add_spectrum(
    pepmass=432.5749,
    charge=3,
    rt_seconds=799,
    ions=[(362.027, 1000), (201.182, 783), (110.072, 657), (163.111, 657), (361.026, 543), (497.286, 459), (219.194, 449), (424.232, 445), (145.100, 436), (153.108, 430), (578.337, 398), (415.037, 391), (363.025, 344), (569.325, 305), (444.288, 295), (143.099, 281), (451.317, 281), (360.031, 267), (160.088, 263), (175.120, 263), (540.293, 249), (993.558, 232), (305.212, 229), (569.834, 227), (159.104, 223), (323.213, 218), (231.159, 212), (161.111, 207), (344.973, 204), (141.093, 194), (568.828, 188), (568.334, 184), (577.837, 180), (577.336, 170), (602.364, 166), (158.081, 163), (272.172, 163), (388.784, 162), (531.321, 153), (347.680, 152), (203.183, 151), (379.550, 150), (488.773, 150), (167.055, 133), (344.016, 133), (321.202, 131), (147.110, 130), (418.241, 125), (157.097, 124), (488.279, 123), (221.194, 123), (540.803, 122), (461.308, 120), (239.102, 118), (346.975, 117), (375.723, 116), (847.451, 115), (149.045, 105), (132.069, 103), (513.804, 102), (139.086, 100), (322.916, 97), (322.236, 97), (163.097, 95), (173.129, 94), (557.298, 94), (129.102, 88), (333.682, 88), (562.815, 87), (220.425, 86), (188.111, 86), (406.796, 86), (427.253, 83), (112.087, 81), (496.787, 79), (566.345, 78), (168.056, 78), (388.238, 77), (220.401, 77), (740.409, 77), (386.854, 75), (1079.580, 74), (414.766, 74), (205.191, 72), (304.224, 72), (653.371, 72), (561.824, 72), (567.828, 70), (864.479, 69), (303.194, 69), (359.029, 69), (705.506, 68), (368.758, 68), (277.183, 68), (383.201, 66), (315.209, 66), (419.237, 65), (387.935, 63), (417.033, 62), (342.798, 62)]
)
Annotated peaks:
immonium H: 110.072
y(3)²⁺: 160.088
y(1): 175.120
intact tag: 305.212
y(6): 602.364
y(5): 531.321
b(3)²⁺: 347.680
y(4): 418.241
b(2): 557.298
immonium R-NH3: 112.087
b(4)²⁺: 383.201
Likeliest peptide: [iTRAQ8plex]-HDHAIVSGR
Certainty: medium
Next best: none

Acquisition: Source species: Penaeus vannamei. Experimental condition: material: hepatopancreas; treatment: white spot syndrome virus infection; time: 12 h post infection. Cleavage enzyme: trypsin. Spectra from Q Exactive HF.